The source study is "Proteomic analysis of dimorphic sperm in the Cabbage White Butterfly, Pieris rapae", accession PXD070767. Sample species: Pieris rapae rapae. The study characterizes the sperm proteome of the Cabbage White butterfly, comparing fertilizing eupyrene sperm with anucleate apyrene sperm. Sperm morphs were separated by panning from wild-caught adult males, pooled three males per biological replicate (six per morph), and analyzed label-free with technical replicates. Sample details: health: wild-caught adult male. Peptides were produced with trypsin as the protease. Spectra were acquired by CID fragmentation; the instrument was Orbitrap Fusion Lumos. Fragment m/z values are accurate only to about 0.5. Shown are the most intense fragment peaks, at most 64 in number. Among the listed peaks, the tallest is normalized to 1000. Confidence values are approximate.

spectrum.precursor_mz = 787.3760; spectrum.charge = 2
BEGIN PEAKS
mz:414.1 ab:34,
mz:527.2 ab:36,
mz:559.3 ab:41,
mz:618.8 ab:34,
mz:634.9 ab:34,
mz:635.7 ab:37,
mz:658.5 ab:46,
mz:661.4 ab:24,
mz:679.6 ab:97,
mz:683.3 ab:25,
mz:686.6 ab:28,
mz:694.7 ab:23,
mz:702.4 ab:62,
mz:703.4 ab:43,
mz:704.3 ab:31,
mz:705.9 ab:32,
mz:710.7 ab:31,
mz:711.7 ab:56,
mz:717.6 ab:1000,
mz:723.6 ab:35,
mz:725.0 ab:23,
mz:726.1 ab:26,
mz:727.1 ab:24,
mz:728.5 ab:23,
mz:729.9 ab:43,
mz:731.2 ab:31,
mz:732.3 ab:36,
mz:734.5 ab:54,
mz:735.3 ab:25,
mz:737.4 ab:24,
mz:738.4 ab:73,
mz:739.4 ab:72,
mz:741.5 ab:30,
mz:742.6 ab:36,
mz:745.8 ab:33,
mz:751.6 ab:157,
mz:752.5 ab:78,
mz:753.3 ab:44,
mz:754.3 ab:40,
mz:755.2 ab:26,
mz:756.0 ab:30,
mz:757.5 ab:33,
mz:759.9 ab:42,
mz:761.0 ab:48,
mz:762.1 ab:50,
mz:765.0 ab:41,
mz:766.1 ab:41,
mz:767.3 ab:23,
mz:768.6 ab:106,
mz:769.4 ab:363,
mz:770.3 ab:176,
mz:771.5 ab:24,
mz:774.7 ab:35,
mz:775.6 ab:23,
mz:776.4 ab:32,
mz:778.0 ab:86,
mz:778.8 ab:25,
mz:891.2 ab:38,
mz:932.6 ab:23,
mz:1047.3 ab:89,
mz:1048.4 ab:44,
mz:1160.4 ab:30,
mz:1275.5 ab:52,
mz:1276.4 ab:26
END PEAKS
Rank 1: (cam)-LQDIGVENTEENR (prob. 0.40); anything else (prob. 0.60)
Neutral mass: 1572.737 Da
Annotated peaks:
mz,ion
414.1,b3
527.2,b4
683.3,b6
778.0,precursor-18^2+
891.2,y7
1047.3,y9
1048.4,y9 isotope
1160.4,y10
1275.5,y11
1276.4,y11 isotope